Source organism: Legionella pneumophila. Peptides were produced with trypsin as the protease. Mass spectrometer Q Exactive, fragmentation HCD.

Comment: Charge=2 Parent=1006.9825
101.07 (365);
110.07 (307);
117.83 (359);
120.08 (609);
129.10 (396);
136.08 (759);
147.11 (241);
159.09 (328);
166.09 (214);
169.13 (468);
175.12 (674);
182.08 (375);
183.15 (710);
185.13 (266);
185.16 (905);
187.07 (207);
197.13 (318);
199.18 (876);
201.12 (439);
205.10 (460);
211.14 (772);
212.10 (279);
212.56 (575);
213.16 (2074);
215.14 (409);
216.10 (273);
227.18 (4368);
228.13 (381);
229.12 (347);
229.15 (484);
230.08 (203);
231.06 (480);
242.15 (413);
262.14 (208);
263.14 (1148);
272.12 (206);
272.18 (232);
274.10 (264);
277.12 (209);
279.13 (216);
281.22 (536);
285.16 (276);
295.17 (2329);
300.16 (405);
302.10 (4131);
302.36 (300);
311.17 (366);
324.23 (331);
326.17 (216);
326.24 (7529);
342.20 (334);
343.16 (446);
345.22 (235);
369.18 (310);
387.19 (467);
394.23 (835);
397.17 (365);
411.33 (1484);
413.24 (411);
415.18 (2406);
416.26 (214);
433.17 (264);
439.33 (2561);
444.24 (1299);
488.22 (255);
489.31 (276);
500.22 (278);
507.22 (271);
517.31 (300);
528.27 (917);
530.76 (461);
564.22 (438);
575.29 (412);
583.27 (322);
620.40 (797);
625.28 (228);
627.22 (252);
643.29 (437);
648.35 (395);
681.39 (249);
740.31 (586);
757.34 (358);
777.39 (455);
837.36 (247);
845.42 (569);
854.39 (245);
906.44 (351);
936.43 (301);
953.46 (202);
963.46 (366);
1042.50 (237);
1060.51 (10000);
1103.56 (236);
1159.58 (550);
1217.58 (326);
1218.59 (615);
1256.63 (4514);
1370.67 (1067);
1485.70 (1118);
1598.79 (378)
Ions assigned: y1 at 175.12 | y3 at 345.22 | y4 at 416.26 | y5 at 517.31 | y6 at 648.35 | y7 at 777.39 | y9 at 963.46 | y10 at 1060.51 | y10(2+) at 530.76 | y11 at 1159.58 | y12 at 1256.63 | y13 at 1370.67 | y14 at 1485.70 | y15 at 1598.79 | b2 at 231.06 | b3 at 302.10 | b4 at 415.18 | b5 at 528.27 | b6 at 643.29 | b7 at 757.34 | b8 at 854.39 | b9 at 953.46 | y10-18 at 1042.50 | b4-18 at 397.17 | b6-18 at 625.28 | b7-17 at 740.31 | b8-17 at 837.36 | b9-17 at 936.43 | a3 at 274.10 | a4 at 387.19 | internal PV-28 at 169.13 | internal AL at 185.13 | internal DA at 187.07 | internal PV at 197.13 | internal LL-28 at 199.18 | internal LD-28 at 201.12 | internal NP at 212.10 | internal LL at 227.18 | internal LD at 229.12 | internal DN at 230.08 | internal AGI at 242.15 | internal DAL at 300.16 | internal NPV at 311.17 | internal LLD at 342.20 | internal LDN at 343.16 | internal DALL at 413.24 | internal EMTA at 433.17
First choice: DDALLDNPVPGEEMTAGIR, probability 0.99
Mods: none | Mass error: -0.8 ppm | Bond coverage: 15 of 18 | From protein: Type 4 apparatus protein DotM (dotM, Q5ZYC7) | Protein positions: 178-196 | Order not shown by the fragments: G11-E12, G17-I18